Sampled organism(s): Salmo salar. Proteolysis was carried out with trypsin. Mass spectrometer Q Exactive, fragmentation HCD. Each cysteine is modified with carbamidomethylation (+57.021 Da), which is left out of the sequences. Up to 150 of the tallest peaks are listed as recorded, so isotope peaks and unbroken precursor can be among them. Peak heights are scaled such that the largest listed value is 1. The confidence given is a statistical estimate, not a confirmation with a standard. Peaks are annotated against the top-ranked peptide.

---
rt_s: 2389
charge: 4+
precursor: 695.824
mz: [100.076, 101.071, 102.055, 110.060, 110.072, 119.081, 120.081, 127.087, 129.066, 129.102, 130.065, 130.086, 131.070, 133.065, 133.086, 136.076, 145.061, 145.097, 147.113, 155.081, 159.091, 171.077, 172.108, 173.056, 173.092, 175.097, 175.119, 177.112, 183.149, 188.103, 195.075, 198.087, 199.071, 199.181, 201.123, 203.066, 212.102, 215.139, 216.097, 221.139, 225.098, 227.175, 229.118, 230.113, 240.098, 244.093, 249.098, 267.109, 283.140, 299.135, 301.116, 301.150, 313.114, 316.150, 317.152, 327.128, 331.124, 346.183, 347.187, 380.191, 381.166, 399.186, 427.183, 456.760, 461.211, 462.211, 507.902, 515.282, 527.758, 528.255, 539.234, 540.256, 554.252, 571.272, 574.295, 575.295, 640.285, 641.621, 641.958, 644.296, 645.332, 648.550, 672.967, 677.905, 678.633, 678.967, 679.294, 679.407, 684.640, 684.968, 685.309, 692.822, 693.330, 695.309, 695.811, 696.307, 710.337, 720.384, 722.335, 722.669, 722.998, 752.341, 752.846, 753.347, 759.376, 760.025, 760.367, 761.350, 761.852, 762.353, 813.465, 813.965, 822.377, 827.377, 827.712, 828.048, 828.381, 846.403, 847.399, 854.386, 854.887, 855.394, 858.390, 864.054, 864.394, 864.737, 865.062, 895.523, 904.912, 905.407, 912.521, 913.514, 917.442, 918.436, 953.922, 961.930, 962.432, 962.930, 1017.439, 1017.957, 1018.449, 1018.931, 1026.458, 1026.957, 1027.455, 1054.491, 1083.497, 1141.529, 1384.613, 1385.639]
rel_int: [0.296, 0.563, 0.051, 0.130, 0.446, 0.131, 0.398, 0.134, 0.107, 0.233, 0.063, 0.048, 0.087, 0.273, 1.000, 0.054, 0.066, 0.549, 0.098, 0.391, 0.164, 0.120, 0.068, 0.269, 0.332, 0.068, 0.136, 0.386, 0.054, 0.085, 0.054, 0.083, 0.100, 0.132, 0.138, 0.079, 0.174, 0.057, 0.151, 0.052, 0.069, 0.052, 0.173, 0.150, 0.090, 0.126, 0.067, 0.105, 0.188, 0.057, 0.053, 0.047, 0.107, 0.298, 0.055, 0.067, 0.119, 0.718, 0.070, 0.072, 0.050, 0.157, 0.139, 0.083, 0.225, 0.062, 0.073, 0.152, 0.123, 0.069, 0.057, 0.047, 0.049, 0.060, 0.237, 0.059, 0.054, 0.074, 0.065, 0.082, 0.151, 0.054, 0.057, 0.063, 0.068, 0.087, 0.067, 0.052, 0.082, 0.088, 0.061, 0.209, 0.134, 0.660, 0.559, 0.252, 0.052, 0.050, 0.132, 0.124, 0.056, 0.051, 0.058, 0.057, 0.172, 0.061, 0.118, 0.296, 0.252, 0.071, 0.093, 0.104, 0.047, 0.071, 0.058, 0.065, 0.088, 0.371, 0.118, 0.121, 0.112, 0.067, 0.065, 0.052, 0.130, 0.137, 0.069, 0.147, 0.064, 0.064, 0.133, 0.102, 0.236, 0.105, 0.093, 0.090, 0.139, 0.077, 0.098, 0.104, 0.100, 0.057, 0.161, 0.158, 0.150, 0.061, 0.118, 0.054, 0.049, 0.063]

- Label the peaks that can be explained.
  175.119: y1
346.183: y3
461.211: y4
574.295: y5
645.332: y6
759.376: y7
380.191: y7++
846.403: y8
917.442: y9
1054.491: y10
527.758: y10++
1141.529: y11
571.272: y11++
692.822: y13++
761.350: y14++
507.902: y14+++
854.386: y15++
904.912: y16++
961.930: y17++
641.621: y17+++
1026.458: y18++
684.640: y18+++
722.335: y19+++
760.025: y20+++
827.377: y22+++
173.092: b2
301.150: b3
752.341: y14-H2O++
752.846: y14-NH3++
1017.439: y18-H2O++
155.081: b2-H2O
283.140: b3-H2O
145.097: a2
145.061: int DG-CO
173.056: int DG
188.103: int QS-CO
198.087: int QS-H2O
199.181: int LI-CO
201.123: int DL-CO
203.066: int SD
212.102: int TQ-H2O
216.097: int QS
225.098: int SH
227.175: int LI
229.118: int DL
230.113: int TQ
244.093: int EN
313.114: int QSD-H2O
316.150: int SDL
331.124: int QSD
381.166: int WHG
539.234: int NTWH
101.071: imm Q
102.055: imm E
110.072: imm H
159.091: imm W
317.152: int SDL isotope
347.187: y3 isotope
462.211: y4 isotope
528.255: y10++ isotope
575.295: y5 isotope
641.958: y17+++ isotope
684.968: y18+++ isotope
685.309: y18+++ 2nd isotope
693.330: y13++ isotope
722.669: y19+++ isotope
722.998: y19+++ 2nd isotope
753.347: y14-NH3++ isotope
761.852: y14++ isotope
762.353: y14++ 2nd isotope
827.712: y22+++ isotope
828.048: y22+++ 2nd isotope
828.381: y22+++ 3rd isotope
847.399: y8 isotope
854.887: y15++ isotope
855.394: y15++ 2nd isotope
905.407: y16++ isotope
962.432: y17++ isotope
962.930: y17++ 2nd isotope
1026.957: y18++ isotope
1027.455: y18++ 2nd isotope

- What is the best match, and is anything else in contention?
  ATQSDLIENTWHGWSHASNAIDGNR
How sure: 0.99
Next best: none

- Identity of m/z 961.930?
  What appears at m/z 961.930 is y17++, namely the last 17 residues (NTWHGWSHASNAIDGNR), charge 2+.

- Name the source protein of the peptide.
  Uncharacterized protein isoform X1 (LOC106581121, A0A1S3NSH8), residues 38 to 62.

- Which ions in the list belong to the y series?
  y1, y3, y4, y5, y6, y7, y8, y9, y10, y11, y13, y14, y15, y16, y17, y18, y19, y20 and y22.